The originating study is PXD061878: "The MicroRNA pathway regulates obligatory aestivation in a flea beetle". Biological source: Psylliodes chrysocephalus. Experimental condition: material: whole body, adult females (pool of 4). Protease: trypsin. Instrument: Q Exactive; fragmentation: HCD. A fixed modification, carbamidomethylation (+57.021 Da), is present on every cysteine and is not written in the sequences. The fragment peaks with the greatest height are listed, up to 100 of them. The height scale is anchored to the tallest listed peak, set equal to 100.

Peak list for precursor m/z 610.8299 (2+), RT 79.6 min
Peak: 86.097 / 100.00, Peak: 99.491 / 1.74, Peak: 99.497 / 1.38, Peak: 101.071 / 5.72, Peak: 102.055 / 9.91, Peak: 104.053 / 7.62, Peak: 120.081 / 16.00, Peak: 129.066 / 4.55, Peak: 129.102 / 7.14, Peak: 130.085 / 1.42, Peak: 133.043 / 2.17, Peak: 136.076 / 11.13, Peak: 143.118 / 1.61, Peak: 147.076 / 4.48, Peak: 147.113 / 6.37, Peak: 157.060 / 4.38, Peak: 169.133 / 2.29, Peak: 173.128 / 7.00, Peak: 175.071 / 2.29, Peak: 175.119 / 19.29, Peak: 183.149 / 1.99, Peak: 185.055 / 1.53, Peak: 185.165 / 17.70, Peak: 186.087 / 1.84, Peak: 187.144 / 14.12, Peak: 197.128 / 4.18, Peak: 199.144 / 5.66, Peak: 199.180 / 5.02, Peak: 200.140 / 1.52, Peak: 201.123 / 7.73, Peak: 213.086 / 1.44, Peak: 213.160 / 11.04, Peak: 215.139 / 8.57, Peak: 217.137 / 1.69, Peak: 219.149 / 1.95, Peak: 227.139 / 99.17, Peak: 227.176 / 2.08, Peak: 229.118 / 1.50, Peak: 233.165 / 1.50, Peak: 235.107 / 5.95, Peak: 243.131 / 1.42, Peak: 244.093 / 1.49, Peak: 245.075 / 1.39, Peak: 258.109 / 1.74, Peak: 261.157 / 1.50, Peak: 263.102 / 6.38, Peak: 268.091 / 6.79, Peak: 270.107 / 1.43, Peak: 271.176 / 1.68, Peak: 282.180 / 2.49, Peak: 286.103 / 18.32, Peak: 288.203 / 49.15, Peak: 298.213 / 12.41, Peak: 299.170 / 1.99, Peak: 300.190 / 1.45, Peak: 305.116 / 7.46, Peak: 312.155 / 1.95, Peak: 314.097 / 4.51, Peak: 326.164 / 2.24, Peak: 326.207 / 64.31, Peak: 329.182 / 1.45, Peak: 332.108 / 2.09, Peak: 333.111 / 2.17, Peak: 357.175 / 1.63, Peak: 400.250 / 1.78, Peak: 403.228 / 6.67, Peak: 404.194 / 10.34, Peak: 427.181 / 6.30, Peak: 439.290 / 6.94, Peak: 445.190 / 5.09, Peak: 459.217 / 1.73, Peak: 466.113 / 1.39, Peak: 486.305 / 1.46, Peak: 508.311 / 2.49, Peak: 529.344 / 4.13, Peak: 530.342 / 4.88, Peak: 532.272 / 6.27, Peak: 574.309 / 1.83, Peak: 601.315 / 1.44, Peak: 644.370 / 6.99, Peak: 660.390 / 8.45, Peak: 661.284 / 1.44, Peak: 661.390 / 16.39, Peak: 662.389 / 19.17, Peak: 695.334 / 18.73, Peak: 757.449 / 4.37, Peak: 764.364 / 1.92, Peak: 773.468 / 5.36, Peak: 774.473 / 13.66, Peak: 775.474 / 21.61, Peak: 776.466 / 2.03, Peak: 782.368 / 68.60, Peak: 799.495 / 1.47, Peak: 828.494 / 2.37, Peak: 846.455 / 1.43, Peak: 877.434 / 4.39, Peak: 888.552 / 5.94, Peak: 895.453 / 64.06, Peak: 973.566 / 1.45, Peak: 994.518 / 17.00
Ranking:
- [Acetyl]-AIVLSYEDLR: very strong, 99%
PTMs: acetylation on the N-terminus; Error: +0.3 ppm; Intensity explained: 65%; Protein's organism: Psylliodes chrysocephalus; Neutral mass: 1219.645 Da; Residues whose order the peaks leave open: A1-I2
Interpreted peaks:
86.097 Imm-L/I
227.139 b2
782.368 y6
326.207 b3
895.453 y7
288.203 y2
175.119 y1
695.334 y5
185.165 internal IV-28
994.518 y8
298.213 a3
136.076 Imm-Y
213.160 internal IV
102.055 Imm-E
201.123 internal LS
173.128 internal LS-28
439.290 b4
403.228 y3
532.272 y4
199.144 a2
877.434 y7-18
282.180 internal VLS-18
508.311 b5-18
764.364 y6-18
271.176 y2-17
229.118 internal DL
300.190 internal VLS
245.075 internal ED